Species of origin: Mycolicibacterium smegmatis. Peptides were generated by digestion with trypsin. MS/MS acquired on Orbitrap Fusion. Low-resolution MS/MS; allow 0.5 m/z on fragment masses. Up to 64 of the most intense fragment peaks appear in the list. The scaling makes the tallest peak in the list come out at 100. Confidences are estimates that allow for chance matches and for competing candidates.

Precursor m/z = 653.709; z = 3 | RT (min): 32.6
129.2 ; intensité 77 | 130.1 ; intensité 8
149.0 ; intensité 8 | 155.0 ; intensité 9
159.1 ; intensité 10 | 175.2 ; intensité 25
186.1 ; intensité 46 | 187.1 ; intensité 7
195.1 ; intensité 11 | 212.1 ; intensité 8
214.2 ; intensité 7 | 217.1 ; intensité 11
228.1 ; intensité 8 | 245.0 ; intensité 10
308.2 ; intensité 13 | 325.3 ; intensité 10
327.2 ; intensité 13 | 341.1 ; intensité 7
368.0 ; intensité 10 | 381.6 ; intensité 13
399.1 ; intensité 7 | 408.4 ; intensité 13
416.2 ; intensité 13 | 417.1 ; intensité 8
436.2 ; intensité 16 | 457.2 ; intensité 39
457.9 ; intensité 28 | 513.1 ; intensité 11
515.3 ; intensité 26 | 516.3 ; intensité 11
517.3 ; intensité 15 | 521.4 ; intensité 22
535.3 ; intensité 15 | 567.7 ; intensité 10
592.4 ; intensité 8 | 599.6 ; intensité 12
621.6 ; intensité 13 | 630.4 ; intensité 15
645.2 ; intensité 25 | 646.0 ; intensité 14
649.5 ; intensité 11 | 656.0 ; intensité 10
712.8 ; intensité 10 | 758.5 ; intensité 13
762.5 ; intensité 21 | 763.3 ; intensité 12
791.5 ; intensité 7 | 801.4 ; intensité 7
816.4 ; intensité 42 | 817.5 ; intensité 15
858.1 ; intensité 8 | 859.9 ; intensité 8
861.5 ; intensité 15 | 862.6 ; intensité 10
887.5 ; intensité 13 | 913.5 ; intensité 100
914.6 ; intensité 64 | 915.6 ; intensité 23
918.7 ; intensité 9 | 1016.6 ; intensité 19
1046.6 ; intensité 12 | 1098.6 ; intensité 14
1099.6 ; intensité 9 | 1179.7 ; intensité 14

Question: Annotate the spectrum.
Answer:
m/z 913.5: y9+
m/z 914.6: y9+ iso1
m/z 816.4: y8+
m/z 457.2: y9++
m/z 515.3: y5+
m/z 175.2: y1+
m/z 521.4: y10++
m/z 762.5: b7+ or y15++
m/z 436.2: b4+
m/z 861.5: b8+
m/z 630.4: y6+
m/z 817.5: y8+ iso1
m/z 535.3: b5+
m/z 517.3: b5-H2O+
m/z 1179.7: y12-H2O+
m/z 1098.6: y11+
m/z 416.2: y4+
m/z 327.2: y3-H2O+
m/z 1046.6: b10+
m/z 599.6: y12++
m/z 649.5: b6+
m/z 516.3: y5+ iso1
m/z 325.3: b6++
m/z 656.0: y13++
m/z 862.6: b8+ iso1
m/z 712.8: y14++
m/z 918.7: b9+
m/z 1099.6: y11+ iso1
m/z 214.2: a2+

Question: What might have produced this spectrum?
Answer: KLGHVNLVGKPGEDVAAVR 0.99

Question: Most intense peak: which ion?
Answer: m/z 913.5 is labelled y9+, which refers to the last 9 residues (PGEDVAAVR), charge 1+.

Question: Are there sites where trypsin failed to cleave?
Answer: n = 1; after K1.